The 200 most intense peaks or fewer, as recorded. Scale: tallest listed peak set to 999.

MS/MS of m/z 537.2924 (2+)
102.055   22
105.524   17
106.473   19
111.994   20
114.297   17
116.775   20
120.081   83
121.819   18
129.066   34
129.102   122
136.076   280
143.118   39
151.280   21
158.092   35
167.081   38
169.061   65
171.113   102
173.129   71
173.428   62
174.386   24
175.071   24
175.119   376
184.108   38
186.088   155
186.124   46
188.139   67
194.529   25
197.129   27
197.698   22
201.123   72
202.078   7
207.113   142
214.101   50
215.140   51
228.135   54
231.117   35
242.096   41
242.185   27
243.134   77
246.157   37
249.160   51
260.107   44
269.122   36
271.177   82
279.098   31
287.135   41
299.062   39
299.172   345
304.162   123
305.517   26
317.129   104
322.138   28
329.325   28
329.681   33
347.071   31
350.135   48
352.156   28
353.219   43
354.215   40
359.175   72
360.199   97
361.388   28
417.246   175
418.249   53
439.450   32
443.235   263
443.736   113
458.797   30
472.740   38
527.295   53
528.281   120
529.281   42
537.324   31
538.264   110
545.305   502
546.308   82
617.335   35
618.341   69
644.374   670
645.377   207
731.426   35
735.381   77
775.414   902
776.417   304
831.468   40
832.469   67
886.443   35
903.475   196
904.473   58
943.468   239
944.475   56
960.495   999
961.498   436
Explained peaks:
- y1, 175.119
- y2, 304.162
- y3, 417.246
- y4, 545.305
- y5, 644.374
- y6, 775.414
- y7, 903.475
- y8, 960.495
- b2, 171.113
- b3, 299.172
- y1-NH3, 158.092
- y2-NH3, 287.135
- y4-H2O, 527.295
- y7-NH3, 886.443
- y7-H2O(2+), 443.235
- y8-NH3, 943.468
- a2, 143.118
- a3, 271.177
- int GQ, 186.088
- int IE-CO, 215.140
- int VQ, 228.135
- int MV, 231.117
- int IE, 243.134
- int QM, 260.107
- int GQM, 317.129
- int QMV, 359.175
- Imm-E, 102.055
- y3+i, 418.249
- y7-H2O(2+)+i, 443.736
- y4+i, 546.308
- y5+i, 645.377
- y6+i, 776.417
- y7+i, 904.473
- y8-NH3+i, 944.475
- y8+i, 961.498
Peptide: IGQMVQIER
Chance of being right: 99%
Modified residues: none
Chemical formula: C45H80N14O14S
Intensity explained: 71%
Cleavages seen: 8 of 8
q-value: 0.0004

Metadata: The peptides come from proteins digested with trypsin. Instrument used: Orbitrap Fusion. Fragmentation used: HCD.